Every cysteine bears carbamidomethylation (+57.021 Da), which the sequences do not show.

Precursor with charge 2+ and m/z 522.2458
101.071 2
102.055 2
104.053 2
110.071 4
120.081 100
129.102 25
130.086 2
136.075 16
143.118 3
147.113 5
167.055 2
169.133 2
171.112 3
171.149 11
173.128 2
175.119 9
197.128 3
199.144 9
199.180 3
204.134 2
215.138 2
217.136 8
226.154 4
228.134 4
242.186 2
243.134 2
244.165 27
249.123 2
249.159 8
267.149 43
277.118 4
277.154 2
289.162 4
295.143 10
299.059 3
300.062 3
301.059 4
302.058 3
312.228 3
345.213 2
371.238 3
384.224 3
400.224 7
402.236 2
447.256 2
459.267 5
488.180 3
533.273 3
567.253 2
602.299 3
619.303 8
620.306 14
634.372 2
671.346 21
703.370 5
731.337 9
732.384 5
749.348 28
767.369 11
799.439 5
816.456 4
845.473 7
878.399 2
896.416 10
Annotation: 147.113 = y1 +K, 244.165 = y2 +P, 345.213 = y3 +T, 402.236 = y4 +G, 533.273 = y5 +M, 620.306 = y6 +S, 749.348 = y7 +E, 896.416 = y8 +F, 295.143 = b2 +FF, 129.102 = y1-H2O, 130.086 = y1-NH3, 226.154 = y2-H2O, 384.224 = y4-H2O, 602.299 = y6-H2O, 731.337 = y7-H2O, 878.399 = y8-H2O, 267.149 = a2, 249.123 = int(FE-CO), 277.118 = int(FE), 102.055 = Imm-E, 104.053 = Imm-M, 120.081 = Imm-F
Candidates: {"FFESMGTPK": "confident"}
Chemical formula: C48H70N10O14S; Explained intensity: 59%; Bonds covered: 8 of 8; Neutral mass: 1042.477 Da; Residues whose order the peaks leave open: none

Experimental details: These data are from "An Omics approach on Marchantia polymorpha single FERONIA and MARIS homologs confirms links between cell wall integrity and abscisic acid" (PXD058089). This one is from Marchantia polymorpha. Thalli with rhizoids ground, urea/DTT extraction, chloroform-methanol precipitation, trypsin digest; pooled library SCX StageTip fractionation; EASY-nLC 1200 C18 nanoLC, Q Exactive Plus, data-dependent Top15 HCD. Sample details: run type: fraction series; material: thallus with rhizoids; pooled conditions: Tak-1, Tak-2, Mpfer-1, Mpmri-1; extract: strong cation exchange fractionation; fraction: SCX fraction 8. For digestion, trypsin was used. Instrument: Q Exactive Plus, HCD.